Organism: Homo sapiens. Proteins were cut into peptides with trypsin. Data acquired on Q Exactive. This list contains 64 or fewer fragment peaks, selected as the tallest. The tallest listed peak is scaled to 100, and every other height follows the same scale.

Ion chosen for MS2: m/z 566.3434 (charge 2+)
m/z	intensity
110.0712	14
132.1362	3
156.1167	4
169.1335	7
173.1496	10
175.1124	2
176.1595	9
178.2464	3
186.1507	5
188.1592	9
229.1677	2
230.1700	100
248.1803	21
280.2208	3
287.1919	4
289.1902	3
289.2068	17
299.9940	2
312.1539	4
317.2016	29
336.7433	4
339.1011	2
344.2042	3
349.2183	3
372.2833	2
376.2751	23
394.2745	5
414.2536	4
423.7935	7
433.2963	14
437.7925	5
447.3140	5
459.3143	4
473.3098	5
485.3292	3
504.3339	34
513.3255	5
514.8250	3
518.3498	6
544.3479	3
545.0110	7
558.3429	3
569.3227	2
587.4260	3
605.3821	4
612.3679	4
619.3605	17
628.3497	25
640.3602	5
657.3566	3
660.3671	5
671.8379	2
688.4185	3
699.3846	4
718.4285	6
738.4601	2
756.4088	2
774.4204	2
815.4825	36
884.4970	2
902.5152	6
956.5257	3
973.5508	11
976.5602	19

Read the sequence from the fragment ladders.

A neutral mass of 1130.672 Da follows from the precursor at m/z 566.3434 with charge 2+.

Take water plus a proton (19.018) as the start and read the y series from the C-terminus:
y1 376.2751: +357.2573 = K(+229.16)
y2 433.2963: +57.0212 = G
y3 504.3339: +71.0376 = A
y4 619.3605: +115.0266 = D
y5 718.4285: +99.0680 = V
y6 815.4825: +97.0540 = P
Remaining mass between the last y ion and MH+: 316.20 = S with the terminal +229.16

b ladder, starting at 1.007 for a proton, read from the N-terminus:
b1 317.2016: +316.1943 = S with the terminal +229.16
b2 414.2536: +97.0520 = P
b3 513.3255: +99.0719 = V
b4 628.3497: +115.0242 = D
b5 699.3846: +71.0349 = A
b6 756.4088: +57.0242 = G
What is left from the last b ion to MH+ less water: 357.26 = K(+229.16)

For the matched peptide, [TMT6plex]-SPVDAGK[TMT6plex], the calculated mass is 1130.670 Da.

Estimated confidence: 0.99
Ion assignments: 230.1700 [cleaved tag], 289.2068 [a1], 312.1539 [int. PVD], 317.2016 [b1], 376.2751 [y1], 414.2536 [b2], 433.2963 [y2], 485.3292 [a3], 504.3339 [y3], 513.3255 [b3], 619.3605 [y4], 628.3497 [b4], 699.3846 [b5], 718.4285 [y5], 756.4088 [b6], 815.4825 [y6]